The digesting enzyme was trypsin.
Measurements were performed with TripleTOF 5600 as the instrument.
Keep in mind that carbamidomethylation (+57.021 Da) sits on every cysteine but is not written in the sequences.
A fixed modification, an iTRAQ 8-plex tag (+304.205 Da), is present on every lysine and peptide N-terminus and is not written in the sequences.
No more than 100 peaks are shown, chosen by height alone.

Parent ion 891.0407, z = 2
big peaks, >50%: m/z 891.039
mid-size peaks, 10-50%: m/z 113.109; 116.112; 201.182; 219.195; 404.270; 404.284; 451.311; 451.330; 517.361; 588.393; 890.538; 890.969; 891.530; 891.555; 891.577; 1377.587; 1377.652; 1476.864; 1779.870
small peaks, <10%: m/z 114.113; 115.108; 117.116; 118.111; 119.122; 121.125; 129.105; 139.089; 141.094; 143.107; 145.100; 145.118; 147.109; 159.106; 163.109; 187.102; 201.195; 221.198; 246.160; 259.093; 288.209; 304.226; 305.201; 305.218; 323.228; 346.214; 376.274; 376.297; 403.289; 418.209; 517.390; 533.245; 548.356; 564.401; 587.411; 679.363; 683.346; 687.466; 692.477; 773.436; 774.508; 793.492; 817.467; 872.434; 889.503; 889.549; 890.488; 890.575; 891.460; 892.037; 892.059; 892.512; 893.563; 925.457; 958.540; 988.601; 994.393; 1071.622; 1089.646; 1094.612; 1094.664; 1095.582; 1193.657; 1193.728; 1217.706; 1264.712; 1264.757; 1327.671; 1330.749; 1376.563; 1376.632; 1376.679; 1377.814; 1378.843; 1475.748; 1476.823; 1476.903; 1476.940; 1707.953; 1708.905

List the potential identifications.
{"VIAVSDVTGAIK": "99%"}

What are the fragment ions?
| m/z | ion |
|---|---|
| 113.109 | reporter ion |
| 114.113 | reporter ion |
| 115.108 | reporter ion |
| 116.112 | reporter ion |
| 117.116 | reporter ion |
| 118.111 | reporter ion |
| 119.122 | reporter ion |
| 404.284 | b1 |
| 451.311 | y1 |
| 517.361 | b2 |
| 564.401 | y2 |
| 588.393 | b3 |
| 687.466 | b4 |
| 774.508 | b5 |
| 988.601 | b7 |
| 1071.622 | b8-H2O |
| 1089.646 | b8 |
| 1193.728 | y9 |
| 1217.706 | b10 |
| 1264.757 | y10 |
| 1377.814 | y11 |